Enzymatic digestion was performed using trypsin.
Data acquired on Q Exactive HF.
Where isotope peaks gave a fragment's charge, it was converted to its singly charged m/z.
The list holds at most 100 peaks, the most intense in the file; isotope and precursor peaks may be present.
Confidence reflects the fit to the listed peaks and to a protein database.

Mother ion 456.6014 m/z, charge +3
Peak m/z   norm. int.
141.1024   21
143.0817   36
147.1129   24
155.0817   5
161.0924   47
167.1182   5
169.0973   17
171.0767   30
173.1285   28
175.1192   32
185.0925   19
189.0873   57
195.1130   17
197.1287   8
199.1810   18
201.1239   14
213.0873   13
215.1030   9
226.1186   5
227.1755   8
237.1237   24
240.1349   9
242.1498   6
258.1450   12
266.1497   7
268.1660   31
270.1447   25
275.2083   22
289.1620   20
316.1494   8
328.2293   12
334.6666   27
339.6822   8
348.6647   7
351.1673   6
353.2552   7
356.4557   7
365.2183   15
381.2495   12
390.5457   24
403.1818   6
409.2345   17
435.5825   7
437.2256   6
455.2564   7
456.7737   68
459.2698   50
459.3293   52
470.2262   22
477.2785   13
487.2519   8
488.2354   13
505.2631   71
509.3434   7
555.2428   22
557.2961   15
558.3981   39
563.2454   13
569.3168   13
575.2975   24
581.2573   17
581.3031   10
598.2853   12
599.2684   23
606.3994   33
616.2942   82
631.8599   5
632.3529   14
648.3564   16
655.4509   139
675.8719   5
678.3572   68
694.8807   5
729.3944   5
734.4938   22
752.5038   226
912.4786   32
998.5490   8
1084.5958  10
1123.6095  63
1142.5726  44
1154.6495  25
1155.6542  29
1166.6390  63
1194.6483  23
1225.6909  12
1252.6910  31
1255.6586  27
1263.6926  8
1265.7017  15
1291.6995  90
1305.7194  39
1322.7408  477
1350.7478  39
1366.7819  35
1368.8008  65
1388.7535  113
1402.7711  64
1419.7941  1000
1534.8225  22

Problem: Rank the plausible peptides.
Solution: KEETQPPVALKK
Certainty: 99%
Other contenders: none in contention

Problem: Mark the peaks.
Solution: y1 (147.11); y2 (275.21); y4 (459.33); y5 (558.40); y6 (655.45); y6(2+) (328.23); y7 (752.50); b2 (258.15); b4 (488.24); b5 (616.29); b2-H2O (240.13); b3-H2O(2+) (185.09); b4-H2O (470.23); b5-H2O (598.29); b5-NH3 (599.27); b6-NH3(2+) (348.66)